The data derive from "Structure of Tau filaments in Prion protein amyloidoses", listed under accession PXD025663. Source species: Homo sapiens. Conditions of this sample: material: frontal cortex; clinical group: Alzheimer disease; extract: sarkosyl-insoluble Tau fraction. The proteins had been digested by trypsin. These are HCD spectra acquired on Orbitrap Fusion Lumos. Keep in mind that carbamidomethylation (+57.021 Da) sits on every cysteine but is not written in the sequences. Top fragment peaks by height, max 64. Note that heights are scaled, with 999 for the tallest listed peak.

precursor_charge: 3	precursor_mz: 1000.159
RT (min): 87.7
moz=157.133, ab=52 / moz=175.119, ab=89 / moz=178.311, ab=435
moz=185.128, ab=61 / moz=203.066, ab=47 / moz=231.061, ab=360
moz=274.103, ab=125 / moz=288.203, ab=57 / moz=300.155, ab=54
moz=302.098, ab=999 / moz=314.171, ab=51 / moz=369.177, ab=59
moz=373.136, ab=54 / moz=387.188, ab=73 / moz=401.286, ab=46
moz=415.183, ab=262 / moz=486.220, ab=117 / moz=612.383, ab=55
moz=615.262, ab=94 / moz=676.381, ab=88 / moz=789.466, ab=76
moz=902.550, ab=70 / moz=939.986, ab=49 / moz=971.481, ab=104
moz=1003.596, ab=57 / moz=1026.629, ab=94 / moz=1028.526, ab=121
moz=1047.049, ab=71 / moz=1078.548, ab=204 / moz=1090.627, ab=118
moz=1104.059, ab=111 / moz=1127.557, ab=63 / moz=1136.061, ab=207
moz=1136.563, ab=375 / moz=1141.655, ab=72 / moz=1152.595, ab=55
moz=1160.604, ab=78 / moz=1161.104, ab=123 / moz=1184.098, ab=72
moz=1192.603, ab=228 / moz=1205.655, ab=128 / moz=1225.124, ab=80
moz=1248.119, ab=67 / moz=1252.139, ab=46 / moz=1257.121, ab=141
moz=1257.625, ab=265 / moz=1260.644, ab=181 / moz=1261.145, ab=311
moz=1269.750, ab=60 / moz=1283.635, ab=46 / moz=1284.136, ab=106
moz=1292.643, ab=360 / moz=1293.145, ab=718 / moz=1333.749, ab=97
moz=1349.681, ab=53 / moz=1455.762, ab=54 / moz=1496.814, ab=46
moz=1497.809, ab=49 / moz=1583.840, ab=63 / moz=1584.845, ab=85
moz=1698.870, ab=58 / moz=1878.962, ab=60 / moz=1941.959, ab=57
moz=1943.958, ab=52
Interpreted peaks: 175.119 (y1 +R); 288.203 (y2 +L); 401.286 (y3 +L); 676.381 (y5 +M[+15.9949]Q); 789.466 (y6 +I); 902.550 (y7 +L); 1003.596 (y8 +T); 1090.627 (y9 +S); 1205.655 (y10 +D); 1333.749 (y11 +K); 1496.814 (y12 +Y); 1583.840 (y13 +S); 1698.870 (y14 +D); 1941.959 (y16 +NE); 971.481 (y16(2+)); 1078.548 (y18(2+) +TL); 1136.061 (y19(2+) +D); 1192.603 (y20(2+) +L); 1257.121 (y21(2+) +E); 1292.643 (y22(2+) +A); 231.061 (b2 +DD); 302.098 (b3 +A); 415.183 (b4 +I); 486.220 (b5 +A); 615.262 (b6 +E); 612.383 (y5-64); 1026.629 (y9-64); 1141.655 (y10-64); 1269.750 (y11-64); 1104.059 (y19-64(2+)); 1127.557 (y19-17(2+)); 1160.604 (y20-64(2+)); 1184.098 (y20-17(2+)); 1225.124 (y21-64(2+)); 1248.119 (y21-18(2+)); 1260.644 (y22-64(2+)); 1283.635 (y22-18(2+)); 1284.136 (y22-17(2+)); 203.066 (a2); 274.103 (a3); 387.188 (a4); 157.133 (internal AI-28); 185.128 (internal AI); 300.155 (internal DAI); 314.171 (internal IAE); 1136.563 (y19(2+) 13C); 1161.104 (y20-64(2+) 13C); 1257.625 (y21(2+) 13C); 1261.145 (y22-64(2+) 13C); 1293.145 (y22(2+) 13C); 1497.809 (y12 13C); 1584.845 (y13 13C)
Rank 1: DDAIAELDTLNEDSYKDSTLIM[+15.9949]QLLR
Confidence in the match: 0.99
Chemical formula: C127H208N32O49S
Calculated mass: 2997.4489 Da
Matched intensity: 87%
Precursor neutral mass: 2997.455 Da
Specificity: one end was not made by the enzyme
Stretches of unproven order: T9-L10, N11-E12, M22-Q23